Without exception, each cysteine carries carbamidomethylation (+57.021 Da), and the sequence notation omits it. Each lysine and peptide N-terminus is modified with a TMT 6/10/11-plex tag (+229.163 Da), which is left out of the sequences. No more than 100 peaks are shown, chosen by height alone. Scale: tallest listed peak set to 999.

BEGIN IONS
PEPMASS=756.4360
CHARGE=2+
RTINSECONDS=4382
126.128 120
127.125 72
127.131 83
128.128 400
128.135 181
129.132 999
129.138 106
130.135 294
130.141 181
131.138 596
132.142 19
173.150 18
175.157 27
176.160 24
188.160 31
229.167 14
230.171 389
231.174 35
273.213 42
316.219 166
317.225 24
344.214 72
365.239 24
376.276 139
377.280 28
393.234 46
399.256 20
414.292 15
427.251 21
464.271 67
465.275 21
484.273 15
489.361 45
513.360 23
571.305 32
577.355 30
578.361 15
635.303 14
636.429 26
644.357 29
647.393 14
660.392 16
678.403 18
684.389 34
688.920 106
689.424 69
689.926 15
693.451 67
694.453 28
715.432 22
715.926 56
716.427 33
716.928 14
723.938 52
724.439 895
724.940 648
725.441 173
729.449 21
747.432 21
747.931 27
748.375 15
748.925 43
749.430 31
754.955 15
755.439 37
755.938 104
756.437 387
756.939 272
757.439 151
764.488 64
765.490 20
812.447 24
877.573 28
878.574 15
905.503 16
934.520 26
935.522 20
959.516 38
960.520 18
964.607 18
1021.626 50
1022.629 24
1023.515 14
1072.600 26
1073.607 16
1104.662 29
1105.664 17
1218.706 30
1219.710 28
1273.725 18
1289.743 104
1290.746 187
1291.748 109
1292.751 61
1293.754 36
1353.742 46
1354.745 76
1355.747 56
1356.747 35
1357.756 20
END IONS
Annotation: 376.276 y1, 489.361 y2, 636.429 y3, 693.451 y4, 764.488 y5, 877.573 y6, 964.607 y7, 1021.626 y8, 344.214 b1, 635.303 b4, 1023.515 b8, 1104.662 y9-CH4SO, 427.251 b2-CH4SO, 484.273 b3-CH4SO, 571.305 b4-CH4SO, 684.389 b5-CH4SO, 812.447 b7-CH4SO, 959.516 b8-CH4SO, 1072.600 b9-CH4SO, 316.219 a1, 724.439 prec-CH4SO²⁺, 747.432 prec-H2O²⁺, 747.931 prec-NH3²⁺, 756.437 prec²⁺, 230.171 whole tag, 126.128 reporter ion, 127.125 reporter ion, 127.131 reporter ion, 128.128 reporter ion, 128.135 reporter ion, 129.132 reporter ion, 129.138 reporter ion, 130.135 reporter ion, 130.141 reporter ion, 131.138 reporter ion, 132.142 reporter ion iso1, 231.174 whole tag iso1, 317.225 a1 iso1, 377.280 y1 iso1, 694.453 y4 iso1, 724.940 prec-CH4SO²⁺ iso1, 725.441 prec-CH4SO²⁺ iso2, 756.939 prec²⁺ iso1, 757.439 prec²⁺ iso2, 765.490 y5 iso1, 878.574 y6 iso1, 960.520 b8-CH4SO iso1, 1022.629 y8 iso1, 1073.607 b9-CH4SO iso1, 1105.664 y9-CH4SO iso1
Sequence: NM(+15.99)GSLAGFIK
Confidence in the match: 99%
Modified residues: oxidation on M2
Calculated mass: 1510.8583 Da
Error: -0.6 ppm
Matched intensity: 78%
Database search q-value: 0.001
Observed mass: 1510.857 Da
Stretches of unproven order: none

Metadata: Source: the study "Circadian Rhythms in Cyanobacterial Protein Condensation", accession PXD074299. The sample comes from Synechococcus elongatus PCC 7942 = FACHB-805. The study asks how the circadian clock controls glycogen metabolism in the cyanobacterium Synechococcus elongatus PCC 7942, focusing on rhythmic condensation of glycogen synthase GlgA. Cells collected at dawn and dusk were separated into insoluble pellet and soluble supernatant fractions, and their proteomes were compared by TMT-labelled quantitative proteomics. Conditions of this sample: strain: PCC 7942; time: dusk; extract: soluble supernatant fraction. The protease here was trypsin. These are HCD spectra acquired on Orbitrap Fusion Lumos.